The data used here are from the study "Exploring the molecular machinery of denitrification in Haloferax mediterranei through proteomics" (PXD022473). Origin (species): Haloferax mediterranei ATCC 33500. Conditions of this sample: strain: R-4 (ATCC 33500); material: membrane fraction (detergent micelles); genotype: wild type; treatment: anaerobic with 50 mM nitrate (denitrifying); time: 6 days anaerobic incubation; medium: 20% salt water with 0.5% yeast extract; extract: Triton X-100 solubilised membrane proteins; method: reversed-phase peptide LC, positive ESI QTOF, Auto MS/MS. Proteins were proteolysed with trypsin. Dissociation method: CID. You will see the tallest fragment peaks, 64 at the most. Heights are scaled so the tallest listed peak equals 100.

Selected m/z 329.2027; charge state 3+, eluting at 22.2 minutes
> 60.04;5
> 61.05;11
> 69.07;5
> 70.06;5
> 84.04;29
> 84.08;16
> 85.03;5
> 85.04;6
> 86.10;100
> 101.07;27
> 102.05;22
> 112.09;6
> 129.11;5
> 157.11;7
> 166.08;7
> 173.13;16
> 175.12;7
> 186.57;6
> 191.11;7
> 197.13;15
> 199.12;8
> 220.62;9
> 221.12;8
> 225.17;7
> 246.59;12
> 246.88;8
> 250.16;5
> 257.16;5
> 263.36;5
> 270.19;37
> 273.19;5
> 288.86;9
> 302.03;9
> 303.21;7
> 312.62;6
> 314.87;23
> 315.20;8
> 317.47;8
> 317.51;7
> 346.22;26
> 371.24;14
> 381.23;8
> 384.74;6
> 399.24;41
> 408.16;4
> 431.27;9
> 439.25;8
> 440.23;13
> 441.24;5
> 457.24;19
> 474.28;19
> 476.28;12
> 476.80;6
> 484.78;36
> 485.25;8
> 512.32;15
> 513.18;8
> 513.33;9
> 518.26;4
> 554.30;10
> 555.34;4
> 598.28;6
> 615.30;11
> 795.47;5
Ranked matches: {"RLEIQK(+43.01)R": 0.90}
PTMs: carbamylation on K6; Chemical formula: C41H76N16O12; Theoretical neutral mass: 984.5829 Da; Mass error: +3.5 ppm; Share of listed intensity explained: 49%; Backbone bonds with an ion: 5 of 6; Protein match: Phage-shock protein (pspA, I3R7X6)
Peaks accounted for: imm(L/I) (86.10) | b3 (399.24) | b2 (270.19) | imm(E-H2O) (84.04) | imm(Q) (101.07) | y2 (346.22) | imm(E) (102.05) | y3-NH3 (457.24) | y3 (474.28) | b4 (512.32) | a3 (371.24) | b3-H2O (381.23) | y1-H2O (157.11) | b3-H2O++ (191.11) | y1 (175.12) | imm(R-NH3) (112.09) | a1 (129.11)